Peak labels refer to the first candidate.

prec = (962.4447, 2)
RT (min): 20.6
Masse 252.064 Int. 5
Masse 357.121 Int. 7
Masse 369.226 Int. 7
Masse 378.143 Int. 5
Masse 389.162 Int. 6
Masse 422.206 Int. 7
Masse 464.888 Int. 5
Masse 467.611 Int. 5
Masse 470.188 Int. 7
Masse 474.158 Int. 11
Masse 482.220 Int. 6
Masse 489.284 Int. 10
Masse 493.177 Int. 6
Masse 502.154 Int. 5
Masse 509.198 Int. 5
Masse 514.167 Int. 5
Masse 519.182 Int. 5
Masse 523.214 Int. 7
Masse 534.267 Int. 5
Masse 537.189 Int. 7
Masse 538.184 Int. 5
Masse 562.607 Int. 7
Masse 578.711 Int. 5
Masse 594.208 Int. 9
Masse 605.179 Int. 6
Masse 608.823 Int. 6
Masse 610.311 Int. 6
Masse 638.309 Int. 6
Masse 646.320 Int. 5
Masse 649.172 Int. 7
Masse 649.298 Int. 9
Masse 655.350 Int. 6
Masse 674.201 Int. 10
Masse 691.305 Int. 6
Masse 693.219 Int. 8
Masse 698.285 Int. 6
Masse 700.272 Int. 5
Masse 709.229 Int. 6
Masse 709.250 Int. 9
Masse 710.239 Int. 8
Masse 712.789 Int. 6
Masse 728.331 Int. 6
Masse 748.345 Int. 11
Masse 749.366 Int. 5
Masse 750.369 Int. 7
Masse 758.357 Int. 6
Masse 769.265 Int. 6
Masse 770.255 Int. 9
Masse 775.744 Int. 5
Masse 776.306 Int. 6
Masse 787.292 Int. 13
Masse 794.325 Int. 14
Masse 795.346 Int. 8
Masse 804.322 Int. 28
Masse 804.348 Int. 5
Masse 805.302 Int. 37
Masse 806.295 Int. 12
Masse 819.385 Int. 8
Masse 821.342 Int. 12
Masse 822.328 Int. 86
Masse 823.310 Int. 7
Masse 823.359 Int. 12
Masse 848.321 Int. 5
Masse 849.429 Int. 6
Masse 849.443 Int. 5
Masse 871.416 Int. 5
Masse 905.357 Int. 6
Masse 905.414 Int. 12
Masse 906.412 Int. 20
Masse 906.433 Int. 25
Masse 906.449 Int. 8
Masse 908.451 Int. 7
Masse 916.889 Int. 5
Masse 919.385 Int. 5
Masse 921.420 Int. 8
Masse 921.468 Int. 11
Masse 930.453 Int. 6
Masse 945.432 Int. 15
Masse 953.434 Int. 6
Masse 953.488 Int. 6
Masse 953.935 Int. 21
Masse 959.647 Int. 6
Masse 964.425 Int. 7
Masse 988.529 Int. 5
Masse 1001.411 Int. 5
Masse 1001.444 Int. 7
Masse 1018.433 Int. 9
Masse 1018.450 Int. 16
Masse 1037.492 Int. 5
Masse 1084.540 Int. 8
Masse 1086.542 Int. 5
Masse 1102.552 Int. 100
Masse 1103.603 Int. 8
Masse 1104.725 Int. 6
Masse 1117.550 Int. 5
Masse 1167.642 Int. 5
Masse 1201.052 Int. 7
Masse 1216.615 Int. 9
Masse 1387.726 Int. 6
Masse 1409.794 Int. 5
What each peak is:
m/z 1102.55: y10
m/z 822.33: b8
m/z 805.30: b8-NH3
m/z 804.32: b8-H2O
m/z 906.43: y8
m/z 953.94: parent-NH3++
m/z 1018.45: b10
m/z 649.30: y5
m/z 594.21: b6
m/z 709.25: b7
m/z 1084.54: y10-H2O
m/z 819.39: y15++
m/z 537.19: b5
m/z 953.43: parent-H2O++
m/z 919.39: b9
m/z 519.18: b5-H2O
m/z 534.27: y4
m/z 509.20: a5
m/z 1001.41: b10-NH3
Likeliest peptide: N(deam)GNSYGDIPVGTVDSWNK, very likely, 85% / NGN(deam)SYGDIPVGTVDSWNK, long shot, 10%
Modified residues: deamidation on N1 | Formula: C83H122N22O31 | Monoisotopic mass: 1922.8646 Da | Cleavages seen: 9 of 17 | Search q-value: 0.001 | Organism: Pichia kluyveri | Measured neutral mass: 1922.875 Da

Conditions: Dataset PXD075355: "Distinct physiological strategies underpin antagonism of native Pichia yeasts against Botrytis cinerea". Organisms in this study: Pichia kudriavzevii and Pichia kluyveri. Experimental condition: material: cells from culture; treatment: mono-culture. The digesting enzyme was trypsin. Analysis was carried out on timsTOF Pro.